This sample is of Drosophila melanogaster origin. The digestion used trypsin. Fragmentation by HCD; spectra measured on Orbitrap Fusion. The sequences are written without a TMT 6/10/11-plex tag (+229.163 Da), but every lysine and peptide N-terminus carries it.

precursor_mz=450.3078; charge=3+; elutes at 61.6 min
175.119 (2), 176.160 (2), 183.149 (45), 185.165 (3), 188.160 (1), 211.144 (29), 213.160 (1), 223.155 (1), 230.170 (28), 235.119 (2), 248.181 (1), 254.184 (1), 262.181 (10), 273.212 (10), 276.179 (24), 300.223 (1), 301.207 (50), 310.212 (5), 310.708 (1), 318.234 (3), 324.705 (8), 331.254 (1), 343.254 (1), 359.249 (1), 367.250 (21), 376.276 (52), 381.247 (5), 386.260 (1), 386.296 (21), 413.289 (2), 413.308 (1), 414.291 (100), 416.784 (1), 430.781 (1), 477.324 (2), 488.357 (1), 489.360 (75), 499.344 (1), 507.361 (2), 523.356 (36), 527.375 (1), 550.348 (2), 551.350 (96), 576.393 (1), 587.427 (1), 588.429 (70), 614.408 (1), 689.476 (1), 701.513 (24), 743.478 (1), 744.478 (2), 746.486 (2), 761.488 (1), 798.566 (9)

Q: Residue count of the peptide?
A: It has 8 residues.

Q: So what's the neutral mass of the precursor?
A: Neutral mass: 1347.902 Da; formula: (m/z − 1.00728) × 3.

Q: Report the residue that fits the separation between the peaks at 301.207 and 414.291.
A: The match is leucine or isoleucine (L/I): gap 113.084, residue mass 113.084.

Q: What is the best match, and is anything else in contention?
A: ALHPLVLK
Confidence: 99%

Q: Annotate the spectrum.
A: 183.149 (PL-CO internal) | 185.165 (LV-CO internal) | 211.144 (PL internal) | 213.160 (LV internal) | 230.170 (whole tag) | 235.119 (HP internal) | 273.212 (a1) | 276.179 (b3++) | 301.207 (b1) | 310.212 (PLV internal) | 324.705 (b4++) | 359.249 (y1-NH3) | 376.276 (y1) | 381.247 (b5++) | 386.296 (a2) | 414.291 (b2) | 430.781 (b6++) | 489.360 (y2) | 523.356 (a3) | 551.350 (b3) | 588.429 (y3) | 701.513 (y4) | 743.478 (b5-H2O) | 761.488 (b5) | 798.566 (y5)

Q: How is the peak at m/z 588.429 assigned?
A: The ion observed at m/z 588.429 is y3. It represents the last 3 residues (VLK), charge 1+.

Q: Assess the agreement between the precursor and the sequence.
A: The calculated m/z is 450.3075, so the error is +0.6 ppm.

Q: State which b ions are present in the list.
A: b1, b2, b3, b4, b5 and b6.